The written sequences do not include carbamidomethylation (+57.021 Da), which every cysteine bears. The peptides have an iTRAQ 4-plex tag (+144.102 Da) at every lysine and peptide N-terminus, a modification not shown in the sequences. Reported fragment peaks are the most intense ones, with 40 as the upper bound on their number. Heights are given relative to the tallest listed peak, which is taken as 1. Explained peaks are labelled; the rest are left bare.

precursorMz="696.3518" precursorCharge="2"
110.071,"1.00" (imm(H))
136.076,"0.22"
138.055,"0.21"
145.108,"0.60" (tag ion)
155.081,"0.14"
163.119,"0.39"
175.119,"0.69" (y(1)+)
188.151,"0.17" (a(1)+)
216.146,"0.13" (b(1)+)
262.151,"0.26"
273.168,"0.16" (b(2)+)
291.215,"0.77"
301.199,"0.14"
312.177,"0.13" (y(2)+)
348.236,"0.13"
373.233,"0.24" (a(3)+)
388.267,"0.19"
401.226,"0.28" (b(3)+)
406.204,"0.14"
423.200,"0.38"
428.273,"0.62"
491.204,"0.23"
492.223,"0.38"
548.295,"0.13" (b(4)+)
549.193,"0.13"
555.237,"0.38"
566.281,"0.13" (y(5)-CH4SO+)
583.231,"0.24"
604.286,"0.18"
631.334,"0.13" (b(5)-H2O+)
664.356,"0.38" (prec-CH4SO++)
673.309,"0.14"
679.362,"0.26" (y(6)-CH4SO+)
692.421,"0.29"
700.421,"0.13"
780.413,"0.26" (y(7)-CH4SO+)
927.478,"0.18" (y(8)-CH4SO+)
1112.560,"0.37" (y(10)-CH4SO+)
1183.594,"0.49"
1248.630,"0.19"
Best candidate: AGQFTLGNM(ox)HR [firm]
Modified residues: oxidation on M9; Intensity explained: 45%; Bonds covered: 6 of 10; Stretches of unproven order: T5-M9

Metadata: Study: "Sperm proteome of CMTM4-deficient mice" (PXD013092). This sample is of Mus musculus origin. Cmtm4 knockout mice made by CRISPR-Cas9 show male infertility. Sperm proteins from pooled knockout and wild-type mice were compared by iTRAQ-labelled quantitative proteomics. Sample conditions: material: sperm; itraq mix: Cmtm4 knockout and wild type. Proteolytic enzyme: trypsin. Mass spectrometer used: Q Exactive.